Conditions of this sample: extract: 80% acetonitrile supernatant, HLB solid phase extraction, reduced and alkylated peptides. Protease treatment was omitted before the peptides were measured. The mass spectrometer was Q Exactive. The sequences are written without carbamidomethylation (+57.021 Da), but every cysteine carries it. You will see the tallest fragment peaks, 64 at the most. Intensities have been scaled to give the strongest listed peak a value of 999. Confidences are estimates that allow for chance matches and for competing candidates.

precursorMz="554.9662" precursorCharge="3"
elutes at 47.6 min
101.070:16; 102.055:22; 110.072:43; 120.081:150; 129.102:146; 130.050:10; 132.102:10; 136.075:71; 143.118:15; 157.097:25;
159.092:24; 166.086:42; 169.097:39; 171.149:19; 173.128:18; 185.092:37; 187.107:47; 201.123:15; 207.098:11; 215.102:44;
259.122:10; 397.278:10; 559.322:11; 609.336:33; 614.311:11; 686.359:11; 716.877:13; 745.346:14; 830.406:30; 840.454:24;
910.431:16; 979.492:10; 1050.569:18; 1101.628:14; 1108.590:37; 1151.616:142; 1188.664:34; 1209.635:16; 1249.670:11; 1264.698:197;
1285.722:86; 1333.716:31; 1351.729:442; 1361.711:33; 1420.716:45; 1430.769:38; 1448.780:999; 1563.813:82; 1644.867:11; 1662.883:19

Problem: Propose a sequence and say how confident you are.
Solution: {"VDPSLTVRADITGRY": 0.99}

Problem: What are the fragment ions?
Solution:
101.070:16 ?; 102.055:22 ?; 110.072:43 ?; 120.081:150 ?; 129.102:146 ?; 130.050:10 ?; 132.102:10 ?; 136.075:71 Y immonium; 143.118:15 ?; 157.097:25 int(PS-CO);
159.092:24 ?; 166.086:42 ?; 169.097:39 ?; 171.149:19 ?; 173.128:18 int(SL-CO); 185.092:37 int(PS); 187.107:47 a2; 201.123:15 int(SL); 207.098:11 ?; 215.102:44 b2;
259.122:10 ?; 397.278:10 ?; 559.322:11 ?; 609.336:33 y5; 614.311:11 ?; 686.359:11 ?; 716.877:13 ?; 745.346:14 ?; 830.406:30 ?; 840.454:24 ?;
910.431:16 ?; 979.492:10 ?; 1050.569:18 y9; 1101.628:14 ?; 1108.590:37 ?; 1151.616:142 y10; 1188.664:34 ?; 1209.635:16 ?; 1249.670:11 ?; 1264.698:197 y11;
1285.722:86 ?; 1333.716:31 y12-H2O; 1351.729:442 y12; 1361.711:33 ?; 1420.716:45 ?; 1430.769:38 y13-H2O; 1448.780:999 y13; 1563.813:82 y14; 1644.867:11 ?; 1662.883:19 p

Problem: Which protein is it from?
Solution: Anterior gradient protein 2 homolog (Agr2, O88312), residues 131 to 145 (shared; other genes: 1).